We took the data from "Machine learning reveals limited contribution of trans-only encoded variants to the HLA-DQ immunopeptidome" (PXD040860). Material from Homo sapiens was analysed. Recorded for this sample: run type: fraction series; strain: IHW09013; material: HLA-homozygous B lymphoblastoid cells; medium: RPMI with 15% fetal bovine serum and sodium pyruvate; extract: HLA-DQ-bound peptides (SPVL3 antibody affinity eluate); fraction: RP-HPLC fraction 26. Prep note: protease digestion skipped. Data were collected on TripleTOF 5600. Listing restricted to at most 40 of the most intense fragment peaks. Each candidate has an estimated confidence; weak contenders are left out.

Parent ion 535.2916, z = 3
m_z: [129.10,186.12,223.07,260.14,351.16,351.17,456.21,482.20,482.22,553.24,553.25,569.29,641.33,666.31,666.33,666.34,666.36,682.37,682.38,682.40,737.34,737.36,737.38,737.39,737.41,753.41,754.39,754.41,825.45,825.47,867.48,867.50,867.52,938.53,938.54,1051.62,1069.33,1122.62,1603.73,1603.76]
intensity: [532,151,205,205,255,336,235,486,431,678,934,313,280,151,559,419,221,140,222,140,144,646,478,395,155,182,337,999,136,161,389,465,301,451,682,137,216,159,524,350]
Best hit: GKPTEGALIALAMKM(ox)G
P(correct): 0.95
Close rivals: none close
Modifications: oxidation on M15
Precursor mass error: +3.5 ppm
Intensity explained: 50%
Cleavages seen: 9 of 15
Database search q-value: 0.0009
Protein's organism: Homo sapiens
Measured neutral mass: 1602.853 Da
Peaks accounted for: 186.12 is b2 | 223.07 is y2 | 260.14 is internal MK | 351.17 is y3 | 456.21 is internal PTEGA | 482.22 is y4 | 553.25 is y5 | 569.29 is internal PTEGAL | 641.33 is b7 | 666.33 is y6 | 682.40 is b14-H2O^2 | 737.36 is y7 | 737.38 is b8-NH3 | 754.41 is b8 | 867.50 is b9 | 938.53 is b10 | 1051.62 is b11 | 1122.62 is b12